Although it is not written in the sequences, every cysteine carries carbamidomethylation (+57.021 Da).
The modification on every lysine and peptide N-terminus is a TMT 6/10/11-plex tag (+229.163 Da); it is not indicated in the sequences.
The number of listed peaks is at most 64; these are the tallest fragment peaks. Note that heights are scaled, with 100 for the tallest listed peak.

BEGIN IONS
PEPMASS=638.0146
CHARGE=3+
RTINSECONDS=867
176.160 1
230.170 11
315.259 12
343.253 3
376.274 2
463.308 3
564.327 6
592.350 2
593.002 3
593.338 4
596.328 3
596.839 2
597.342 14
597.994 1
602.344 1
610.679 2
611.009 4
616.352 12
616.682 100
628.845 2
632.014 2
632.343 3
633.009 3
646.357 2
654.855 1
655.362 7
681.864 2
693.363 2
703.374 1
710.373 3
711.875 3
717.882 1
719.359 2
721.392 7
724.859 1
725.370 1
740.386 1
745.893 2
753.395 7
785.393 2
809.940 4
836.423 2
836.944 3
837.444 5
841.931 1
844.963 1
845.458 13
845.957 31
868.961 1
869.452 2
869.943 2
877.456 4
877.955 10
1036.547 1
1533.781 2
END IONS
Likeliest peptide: IM[+15.9949]NDKDEESK
Chance of being right: 0.99
Also possible: nothing close
Mods: oxidation on M2
Elemental formula: C72[13C]12H141N16[15N]3O28S
Calculated mass: 1911.0228 Da
Mass error: -0.4 ppm
Matched intensity: 58%
Backbone bonds with an ion: 9 of 9
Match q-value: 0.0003
Observed mass: 1911.022 Da
Residues whose order the peaks leave open: none
Ion assignments:
376.274,y1
463.308,y2
592.350,y3
721.392,y4
836.423,y5
597.342,y6(2+)
654.855,y7(2+)
711.875,y8(2+)
785.393,y9(2+)
343.253,b1
719.359,b4
596.328,b6(2+)
725.370,b8(2+)
703.374,y4-H2O
753.395,y9-CH4SO(2+)
655.362,b4-CH4SO
315.259,a1
616.682,parent-CH4SO(3+)
632.014,parent-H2O(3+)
632.343,parent-NH3(3+)
230.170,tag ion

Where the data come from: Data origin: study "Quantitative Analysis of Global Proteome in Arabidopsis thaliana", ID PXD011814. The sample is from Arabidopsis thaliana. Sample conditions: material: seedling. enzyme=trypsin. Spectra from Q Exactive, fragmentation method HCD.